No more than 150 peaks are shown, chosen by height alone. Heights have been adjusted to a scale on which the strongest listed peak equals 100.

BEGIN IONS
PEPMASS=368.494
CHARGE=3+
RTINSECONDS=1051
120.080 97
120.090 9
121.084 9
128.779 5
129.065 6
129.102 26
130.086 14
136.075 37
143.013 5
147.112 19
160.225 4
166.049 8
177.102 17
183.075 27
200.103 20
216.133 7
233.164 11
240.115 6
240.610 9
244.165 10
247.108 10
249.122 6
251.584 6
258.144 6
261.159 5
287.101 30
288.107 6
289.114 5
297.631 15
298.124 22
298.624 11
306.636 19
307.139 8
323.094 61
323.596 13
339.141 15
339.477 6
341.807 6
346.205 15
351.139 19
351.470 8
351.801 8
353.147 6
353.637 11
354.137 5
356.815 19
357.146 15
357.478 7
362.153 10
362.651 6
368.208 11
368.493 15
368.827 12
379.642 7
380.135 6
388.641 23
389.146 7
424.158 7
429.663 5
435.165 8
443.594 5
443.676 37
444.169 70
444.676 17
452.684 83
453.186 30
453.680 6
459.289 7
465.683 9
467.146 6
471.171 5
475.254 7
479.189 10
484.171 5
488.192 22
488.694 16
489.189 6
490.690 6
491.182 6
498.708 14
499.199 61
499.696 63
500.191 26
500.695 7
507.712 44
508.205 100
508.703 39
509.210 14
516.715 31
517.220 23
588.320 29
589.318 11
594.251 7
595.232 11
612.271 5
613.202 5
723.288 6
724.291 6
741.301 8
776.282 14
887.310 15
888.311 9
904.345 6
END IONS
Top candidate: AQYEDIAQK and a calcium ion in place of two protons (+37.947 Da), position not fixed by the fragments
Confidence: good
Competing matches: n/a
From protein: Keratin, type II cytoskeletal 1 (KRT1, P04264)
Species: Homo sapiens
Neutral mass: 1102.460 Da
Peak labels: 129.102 = y(1)-H2O, 130.086 = y(1)-NH3, 136.075 = Y immonium, 147.112 = y(1), 183.075 = b(2)-NH3, 200.103 = b(2), 258.144 = y(2)-NH3, 297.631 = y(5)-H2O(2+), 298.124 = y(5)-NH3(2+), 298.624 = y(5)-NH3(2+) M+1, 306.636 = y(5)(2+), 307.139 = y(5)(2+) M+1, 346.205 = y(3), 362.153 = y(6)-H2O(2+), 362.651 = y(6)-H2O(2+) M+1, 368.493 = p(3+), 368.827 = p(3+) M+1, 443.676 = y(7)-H2O(2+), 444.169 = y(7)-NH3(2+), 452.684 = y(7)(2+), 453.186 = y(7)(2+) M+1, 459.289 = y(4), 507.712 = y(8)-H2O(2+), 508.205 = y(8)-NH3(2+), 508.703 = y(8)-NH3(2+) M+1, 516.715 = y(8)(2+), 517.220 = y(8)(2+) M+1, 594.251 = y(5)-H2O, 595.232 = y(5)-NH3, 612.271 = y(5), 723.288 = y(6)-H2O, 741.301 = y(6)

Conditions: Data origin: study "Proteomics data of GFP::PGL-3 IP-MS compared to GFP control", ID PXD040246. Origin (species): Caenorhabditis elegans. Sample conditions: material: embryos; treatment: heat stress (26 °C); extract: GFP-Trap immunoprecipitation. Proteolysis: trypsin. Mass spectrometer Orbitrap Exploris 480, fragmentation HCD.